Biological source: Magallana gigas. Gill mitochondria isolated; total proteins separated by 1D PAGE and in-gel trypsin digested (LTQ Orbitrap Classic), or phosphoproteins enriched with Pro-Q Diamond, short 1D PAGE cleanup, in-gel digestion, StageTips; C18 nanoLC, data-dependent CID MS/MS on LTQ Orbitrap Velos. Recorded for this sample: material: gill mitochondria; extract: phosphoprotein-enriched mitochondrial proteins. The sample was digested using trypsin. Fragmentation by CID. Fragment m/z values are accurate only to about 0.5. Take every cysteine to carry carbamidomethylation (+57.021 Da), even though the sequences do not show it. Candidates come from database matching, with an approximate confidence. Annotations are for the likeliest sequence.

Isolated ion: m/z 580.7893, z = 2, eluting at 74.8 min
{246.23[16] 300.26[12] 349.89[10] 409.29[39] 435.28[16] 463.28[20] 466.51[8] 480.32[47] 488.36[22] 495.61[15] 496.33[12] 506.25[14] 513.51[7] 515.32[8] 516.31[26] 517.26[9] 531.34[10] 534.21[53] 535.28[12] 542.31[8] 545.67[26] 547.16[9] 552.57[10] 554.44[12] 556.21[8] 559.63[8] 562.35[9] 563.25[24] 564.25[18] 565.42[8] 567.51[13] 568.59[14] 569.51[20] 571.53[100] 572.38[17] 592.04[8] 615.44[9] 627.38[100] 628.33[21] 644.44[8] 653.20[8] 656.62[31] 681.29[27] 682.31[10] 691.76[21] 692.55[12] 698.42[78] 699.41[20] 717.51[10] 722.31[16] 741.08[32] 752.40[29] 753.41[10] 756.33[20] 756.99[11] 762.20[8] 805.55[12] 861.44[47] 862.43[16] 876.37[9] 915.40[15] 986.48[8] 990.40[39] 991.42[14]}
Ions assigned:
ion	m/z
precursor-18(2+)	571.53
y5	627.38
y6	698.42
b5	534.21
y4	480.32
y7	861.44
y3	409.29
y8	990.40
b7	752.40
b6	681.29
b5-18	516.31
y5+i	628.33
y6+i	699.41
b4	463.28
y2	246.23
y7+i	862.43
a4	435.28
b8	915.40
y8+i	991.42
b5+i	535.28
b3	300.26
y9(2+)	531.34
b6+i	682.31
b7+i	753.41
y6(2+)	349.89
b5-18+i	517.26
b9	986.48
Assignment: VAEYAFAYAR - secure
Theoretical neutral mass: 1159.5662 Da | Bonds covered: 9 of 9 | Neutral mass: 1159.564 Da